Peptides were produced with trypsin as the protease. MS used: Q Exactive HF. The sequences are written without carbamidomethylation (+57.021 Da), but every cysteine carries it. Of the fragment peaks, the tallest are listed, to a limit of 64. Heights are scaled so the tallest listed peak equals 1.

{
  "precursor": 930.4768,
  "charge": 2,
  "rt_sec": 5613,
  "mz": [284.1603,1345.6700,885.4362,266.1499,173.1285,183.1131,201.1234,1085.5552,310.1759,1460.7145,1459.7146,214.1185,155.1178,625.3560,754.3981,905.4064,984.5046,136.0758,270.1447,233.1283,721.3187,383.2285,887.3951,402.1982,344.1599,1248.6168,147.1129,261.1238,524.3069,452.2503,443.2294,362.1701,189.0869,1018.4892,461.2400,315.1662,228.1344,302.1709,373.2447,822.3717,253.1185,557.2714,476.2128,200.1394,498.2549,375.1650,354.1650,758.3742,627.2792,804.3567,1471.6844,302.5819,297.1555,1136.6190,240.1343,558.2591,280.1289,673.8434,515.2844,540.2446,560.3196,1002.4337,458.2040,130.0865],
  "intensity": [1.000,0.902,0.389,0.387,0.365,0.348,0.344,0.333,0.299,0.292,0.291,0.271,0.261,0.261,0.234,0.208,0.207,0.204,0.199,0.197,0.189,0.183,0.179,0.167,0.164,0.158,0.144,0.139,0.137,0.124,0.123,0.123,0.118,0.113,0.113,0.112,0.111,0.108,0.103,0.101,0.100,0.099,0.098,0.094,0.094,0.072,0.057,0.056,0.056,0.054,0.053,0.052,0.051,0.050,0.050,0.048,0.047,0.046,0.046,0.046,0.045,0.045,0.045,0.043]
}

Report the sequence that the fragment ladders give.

The precursor appears at m/z 930.4768 with charge 2+; its neutral mass is 1858.939 Da.

y ladder from the C-terminus, baseline water + proton = 19.018:
y1 147.1129: +128.0951 = K
y2 310.1759: +163.0630 = Y
y4 524.3069: +214.1310 = possibly L/I + T (order not shown)
y5 625.3560: +101.0491 = T
y6 754.3981: +129.0421 = E
y7 885.4362: +131.0381 = M
y8 984.5046: +99.0684 = V
y9 1085.5552: +101.0506 = T
y10 1248.6168: +163.0616 = Y
y11 1345.6700: +97.0532 = P
y12 1459.7146: +114.0446 = N
From the last y ion to the whole peptide (MH+): 400.23 = residues left unassigned

Take a proton (1.007) as the start and read the b series from the N-terminus:
b2 201.1234: +200.1161 = possibly L/I + S, or T + V (order not shown)
b3 302.1709: +101.0475 = T
b5 515.2844: +213.1135 = possibly G + R, or N + V (order not shown)

The complement of y 1459.7146 lies 99.07 from b 302.1709: V

These singly charged ions give only part of the sequence: [200.1161]TVNPYTVMET[214.1310]YK.

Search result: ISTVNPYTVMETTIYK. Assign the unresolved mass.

200.1161: IS, 200.116 by calculation
214.1310: TI, 214.132 by calculation
Its calculated mass is 1858.939 Da, and the precursor gives 1858.939.

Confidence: secure, 99%
Peak identities: b3-H2O = 284.1603, y11 = 1345.6700, y7 = 885.4362, a2 = 173.1285, b2-H2O = 183.1131, b2 = 201.1234, y9 = 1085.5552, y2 = 310.1759, y12 13C = 1460.7145, y12 = 1459.7146, int(VN) = 214.1185, y5 = 625.3560, y6 = 754.3981, y8 = 984.5046, immonium Y = 136.0758, int(PY-CO) = 233.1283, int(PYTVME) = 721.3187, b4-H2O = 383.2285, int(STVN) = 402.1982, int(PYT-H2O) = 344.1599, y10 = 1248.6168, y1 = 147.1129, int(PY) = 261.1238, y4 = 524.3069, int(PYT) = 362.1701, int(ST) = 189.0869, int(PYTV) = 461.2400, int(TVN) = 315.1662, b3 = 302.1709, int(NPYT) = 476.2128, b5-NH3 = 498.2549, int(NPY) = 375.1650, b7-NH3 = 758.3742, int(TVN-H2O) = 297.1555, b5 = 515.2844, y1-NH3 = 130.0865